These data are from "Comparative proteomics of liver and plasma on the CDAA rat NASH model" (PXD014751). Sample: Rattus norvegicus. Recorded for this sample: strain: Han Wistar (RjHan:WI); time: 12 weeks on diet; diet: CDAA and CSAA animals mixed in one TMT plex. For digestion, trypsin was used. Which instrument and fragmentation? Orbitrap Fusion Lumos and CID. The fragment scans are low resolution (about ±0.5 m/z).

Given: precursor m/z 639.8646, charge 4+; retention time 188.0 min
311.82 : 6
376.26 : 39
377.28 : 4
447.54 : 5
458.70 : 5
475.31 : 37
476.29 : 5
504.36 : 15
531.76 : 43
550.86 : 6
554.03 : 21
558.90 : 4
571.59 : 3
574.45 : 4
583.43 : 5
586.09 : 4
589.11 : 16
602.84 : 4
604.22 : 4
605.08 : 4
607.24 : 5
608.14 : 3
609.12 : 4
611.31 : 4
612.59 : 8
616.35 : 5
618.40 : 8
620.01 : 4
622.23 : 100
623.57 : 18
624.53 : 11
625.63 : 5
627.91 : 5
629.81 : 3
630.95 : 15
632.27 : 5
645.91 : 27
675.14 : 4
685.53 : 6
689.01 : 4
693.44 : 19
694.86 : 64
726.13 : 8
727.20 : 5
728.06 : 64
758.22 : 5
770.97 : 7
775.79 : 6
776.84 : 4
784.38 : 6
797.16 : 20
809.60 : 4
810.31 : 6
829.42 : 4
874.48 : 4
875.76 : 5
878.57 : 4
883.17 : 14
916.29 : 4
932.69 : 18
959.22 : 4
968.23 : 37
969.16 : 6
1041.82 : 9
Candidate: (+229.16)-TGAFQC(+57.02)LVEK(+229.16)GDVAFVK(+229.16)
Assignment confidence: 0.99
Modifications: a TMT 6/10/11-plex tag on the N-terminus, carbamidomethylation on C6, a TMT 6/10/11-plex tag on K10 and a TMT 6/10/11-plex tag on K17; Theoretical neutral mass: 2555.4390 Da; Precursor mass error: -3.8 ppm; Share of listed intensity explained: 44%; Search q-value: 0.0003; Neutral mass: 2555.429 Da; Termini: one end was not made by the enzyme; Residues whose order the peaks leave open: T1-L7, G11-D12
Annotation: y1 at 376.26 | y1 13C at 377.28 | y2 at 475.31 | y2 13C at 476.29 | b7^2+ at 504.36 | b8^2+ at 554.03 | b9^2+ at 618.40 | y3 at 622.23 | y4 at 693.44 | y9^2+ at 726.13 | b10^2+ at 797.16 | b12^2+ at 883.17 | b13^2+ at 932.69 | b14^2+ at 968.23 | b15^2+ at 1041.82